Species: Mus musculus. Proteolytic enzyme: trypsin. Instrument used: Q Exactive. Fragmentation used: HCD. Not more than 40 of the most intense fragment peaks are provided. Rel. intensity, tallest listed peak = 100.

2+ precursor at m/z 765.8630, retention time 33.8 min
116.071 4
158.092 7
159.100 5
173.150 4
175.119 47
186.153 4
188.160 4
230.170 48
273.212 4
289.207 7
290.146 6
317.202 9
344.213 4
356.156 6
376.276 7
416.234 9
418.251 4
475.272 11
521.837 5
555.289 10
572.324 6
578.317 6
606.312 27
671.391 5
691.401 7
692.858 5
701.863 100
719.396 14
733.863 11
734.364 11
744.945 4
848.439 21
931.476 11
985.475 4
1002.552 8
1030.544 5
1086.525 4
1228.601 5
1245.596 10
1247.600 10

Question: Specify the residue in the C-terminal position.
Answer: Arginine (R)

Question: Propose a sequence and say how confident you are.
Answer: [TMT6plex]-STGMIEM[Oxidation]VM[Oxidation]DR, very high

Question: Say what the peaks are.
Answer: 230.170 = whole tag, 175.119 = y1, 606.312 = b4, 848.439 = b6, 719.396 = b5, 734.364 = precursor-CH4SO 2+ 13C, 475.272 = b3, 931.476 = b7-CH4SO, 733.863 = precursor-CH4SO 2+, 317.202 = b1, 289.207 = a1, 158.092 = y1-NH3, 691.401 = a5, 290.146 = y2, 578.317 = a4, 1030.544 = b8-CH4SO, 418.251 = b2